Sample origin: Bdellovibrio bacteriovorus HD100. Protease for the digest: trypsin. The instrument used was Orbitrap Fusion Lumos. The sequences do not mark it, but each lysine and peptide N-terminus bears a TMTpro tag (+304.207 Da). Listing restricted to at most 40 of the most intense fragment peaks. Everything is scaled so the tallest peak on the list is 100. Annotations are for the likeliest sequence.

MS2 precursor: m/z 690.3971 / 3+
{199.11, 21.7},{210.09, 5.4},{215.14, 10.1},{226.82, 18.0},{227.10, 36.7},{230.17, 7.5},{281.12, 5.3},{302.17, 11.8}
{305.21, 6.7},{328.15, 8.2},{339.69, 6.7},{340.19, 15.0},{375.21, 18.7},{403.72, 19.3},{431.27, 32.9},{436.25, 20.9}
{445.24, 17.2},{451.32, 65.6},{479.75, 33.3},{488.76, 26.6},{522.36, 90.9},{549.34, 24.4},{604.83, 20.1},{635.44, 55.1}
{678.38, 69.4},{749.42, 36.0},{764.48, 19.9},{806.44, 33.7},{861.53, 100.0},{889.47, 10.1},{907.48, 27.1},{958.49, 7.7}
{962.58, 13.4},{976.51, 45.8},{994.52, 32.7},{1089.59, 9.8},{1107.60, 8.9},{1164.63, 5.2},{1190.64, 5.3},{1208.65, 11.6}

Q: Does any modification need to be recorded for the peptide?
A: No reportable modification.

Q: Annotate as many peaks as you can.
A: y1+ = 451.32, y2+ = 522.36, y3+ = 635.44, y4+ = 764.48, y5+ = 861.53, y5++ = 431.27, y6+ = 962.58, b1+ = 436.25, b2+ = 549.34, b3+ = 678.38, b4+ = 749.42, b5+ = 806.44, b6+ = 907.48, b7+ = 994.52, b8+ = 1107.60, b9+ = 1208.65, b6-H2O+ = 889.47, b7-H2O+ = 976.51, b8-H2O+ = 1089.59, b9-H2O+ = 1190.64, int TP = 199.11, int IT = 215.14, int PE = 227.10, int TSI = 302.17, int TPE = 328.15, int PEL = 340.19, intact tag = 305.21

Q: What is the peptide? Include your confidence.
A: MLEAGTSITPELAK
Confidence in the match: 99%
Competing matches: nothing close

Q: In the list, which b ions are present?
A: b1, b2, b3, b4, b5, b6, b7, b8 and b9.

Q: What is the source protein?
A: Putative Ni,Fe-hydrogenase I cytochrome b subunit (Bd1410, Q6MN52), residues 52 to 65.